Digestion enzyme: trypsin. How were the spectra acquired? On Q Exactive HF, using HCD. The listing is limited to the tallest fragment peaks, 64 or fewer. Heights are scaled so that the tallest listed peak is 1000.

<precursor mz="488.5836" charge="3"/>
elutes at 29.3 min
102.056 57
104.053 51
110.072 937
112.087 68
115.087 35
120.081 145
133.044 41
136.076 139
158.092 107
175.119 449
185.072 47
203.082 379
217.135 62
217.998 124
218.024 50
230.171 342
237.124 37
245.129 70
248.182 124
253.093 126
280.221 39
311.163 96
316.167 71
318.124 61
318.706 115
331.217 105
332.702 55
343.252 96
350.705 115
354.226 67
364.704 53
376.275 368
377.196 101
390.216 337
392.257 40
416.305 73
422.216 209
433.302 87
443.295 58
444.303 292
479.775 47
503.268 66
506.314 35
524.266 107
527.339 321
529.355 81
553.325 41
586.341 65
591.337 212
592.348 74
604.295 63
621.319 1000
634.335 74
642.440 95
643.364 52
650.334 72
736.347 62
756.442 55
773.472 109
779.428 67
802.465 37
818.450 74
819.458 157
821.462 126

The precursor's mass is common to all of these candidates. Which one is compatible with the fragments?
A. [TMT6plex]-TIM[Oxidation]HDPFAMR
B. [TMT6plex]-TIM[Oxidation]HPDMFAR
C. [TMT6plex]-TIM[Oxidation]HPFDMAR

A - [TMT6plex]-TIM[Oxidation]HDPFAMR.

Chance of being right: 0.99
Peak assignments:
175.119: y1
377.196: y3
524.266: y4
621.319: y5
311.163: y5++
736.347: y6
331.217: b1
444.303: b2
591.337: b3
364.704: b4++
422.216: b5++
158.092: y1-NH3
604.295: y5-NH3
527.339: b3-CH4SO
779.428: b5-CH4SO
416.305: a2
217.135: int. PF-CO
245.129: int. PF
253.093: int. HD
316.167: int. PFA
104.053: imm(M)
110.072: imm(H)
112.087: imm(R-NH3)
120.081: imm(F)
230.171: cleaved tag